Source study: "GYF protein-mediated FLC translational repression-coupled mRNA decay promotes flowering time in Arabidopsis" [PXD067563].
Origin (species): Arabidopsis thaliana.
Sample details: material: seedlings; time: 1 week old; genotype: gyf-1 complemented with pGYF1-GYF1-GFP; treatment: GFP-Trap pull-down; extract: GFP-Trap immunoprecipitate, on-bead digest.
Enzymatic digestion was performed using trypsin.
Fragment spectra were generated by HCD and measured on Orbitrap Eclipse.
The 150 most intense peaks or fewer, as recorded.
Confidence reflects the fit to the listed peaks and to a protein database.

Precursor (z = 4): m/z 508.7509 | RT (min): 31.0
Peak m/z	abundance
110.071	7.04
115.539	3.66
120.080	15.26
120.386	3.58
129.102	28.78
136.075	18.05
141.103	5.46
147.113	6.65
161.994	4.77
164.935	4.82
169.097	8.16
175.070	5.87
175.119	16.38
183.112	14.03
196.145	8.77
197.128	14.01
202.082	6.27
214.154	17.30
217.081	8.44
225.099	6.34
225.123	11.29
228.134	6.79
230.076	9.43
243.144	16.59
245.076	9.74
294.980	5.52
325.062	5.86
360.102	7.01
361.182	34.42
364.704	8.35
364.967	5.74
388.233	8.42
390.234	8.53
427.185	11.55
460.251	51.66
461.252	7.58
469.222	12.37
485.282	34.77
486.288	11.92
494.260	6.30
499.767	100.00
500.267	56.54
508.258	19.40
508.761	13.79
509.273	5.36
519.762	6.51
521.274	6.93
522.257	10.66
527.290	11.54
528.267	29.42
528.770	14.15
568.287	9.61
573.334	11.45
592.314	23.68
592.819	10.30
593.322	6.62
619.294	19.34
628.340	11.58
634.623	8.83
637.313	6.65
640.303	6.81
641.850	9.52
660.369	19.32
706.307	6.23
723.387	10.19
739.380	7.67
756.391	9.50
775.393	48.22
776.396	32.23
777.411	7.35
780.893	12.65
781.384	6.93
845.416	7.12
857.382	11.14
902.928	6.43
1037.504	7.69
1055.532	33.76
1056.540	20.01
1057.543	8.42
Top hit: LNDEDYVKPAMQTHVGSK
Confidence: confident, 99%
Also possible: nothing close
Modified residues: none | Elemental formula: C87H138N24O30S | Monoisotopic mass: 2030.9731 Da | Precursor error: +0.7 ppm | Share of listed intensity explained: 28% | Bonds covered: 13 of 17 | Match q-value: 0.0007 | Precursor neutral mass: 2030.974 Da | Order not fixed by the main ion series: P9-M11, V15-S17
Annotation: y1 at 147.113, y4 at 390.234, y5 at 527.290, y6 at 628.340, y7 at 756.391, y10 at 1055.532, y10++ at 528.267, y11++ at 592.314, y12++ at 641.850, y13++ at 723.387, y14++ at 780.893, y15++ at 845.416, y16++ at 902.928, y17+++ at 640.303, b2 at 228.134, y1-H2O at 129.102, int. DED at 360.102, H immonium at 110.071, Y immonium at 136.075, y10++ 13C at 528.770, y11++ 13C at 592.819, y11++ 13C2 at 593.322, y10 13C at 1056.540, y10 13C2 at 1057.543
Another precursor seems to contribute: QLDSIVGER/2 at m/z 508.77, with y1 at 175.119, y3 at 361.182, y4 at 460.251, y5 at 573.334, y6 at 660.369, y7 at 775.393